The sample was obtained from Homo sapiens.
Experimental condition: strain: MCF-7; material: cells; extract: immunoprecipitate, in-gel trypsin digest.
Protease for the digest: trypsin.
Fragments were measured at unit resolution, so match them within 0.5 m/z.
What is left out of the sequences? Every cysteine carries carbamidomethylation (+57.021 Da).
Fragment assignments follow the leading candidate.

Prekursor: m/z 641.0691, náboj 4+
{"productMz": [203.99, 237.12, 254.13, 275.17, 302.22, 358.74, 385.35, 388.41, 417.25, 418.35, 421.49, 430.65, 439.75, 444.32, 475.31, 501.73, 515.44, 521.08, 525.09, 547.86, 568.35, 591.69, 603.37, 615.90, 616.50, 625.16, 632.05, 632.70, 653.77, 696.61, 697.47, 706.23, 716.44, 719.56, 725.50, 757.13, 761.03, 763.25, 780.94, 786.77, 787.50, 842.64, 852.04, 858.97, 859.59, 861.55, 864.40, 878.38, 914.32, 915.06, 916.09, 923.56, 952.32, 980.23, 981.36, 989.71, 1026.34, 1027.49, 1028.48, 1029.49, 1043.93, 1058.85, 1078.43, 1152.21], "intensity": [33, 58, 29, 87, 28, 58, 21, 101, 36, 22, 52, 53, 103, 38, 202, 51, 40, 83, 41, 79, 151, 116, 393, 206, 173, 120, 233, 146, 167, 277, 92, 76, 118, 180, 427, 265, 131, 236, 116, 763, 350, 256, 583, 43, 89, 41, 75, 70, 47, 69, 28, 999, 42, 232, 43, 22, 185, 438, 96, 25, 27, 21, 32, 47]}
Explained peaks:
203.99  y2
275.17  y3
388.41  y4
475.31  y5
603.37  y6
302.22  y6^2+
716.44  y7
358.74  y7^2+
859.59  y8
761.03  y13^2+
842.64  y14^2+
444.32  b4
515.44  b5
878.38  b8
439.75  b8^2+
787.50  b13^2+
852.04  b14^2+
568.35  b14^3+
923.56  b15^2+
980.23  b16^2+
653.77  b16^3+
1043.93  b17^2+
725.50  b18^3+
763.25  b19^3+
786.77  b20^3+
Suggested sequence: SRAEAESM[Oxidation]YQIKYEE[Methyl]LQSLAGK
Est. probability: 70%
Other possibilities: SRAEAESM[Oxidation]YQIKYE[Methyl]ELQSLAGK, 20%
The fragments leave the site open.
Source protein: Keratin, type II cytoskeletal 8 (KRT8, P05787); Position in protein: 274-295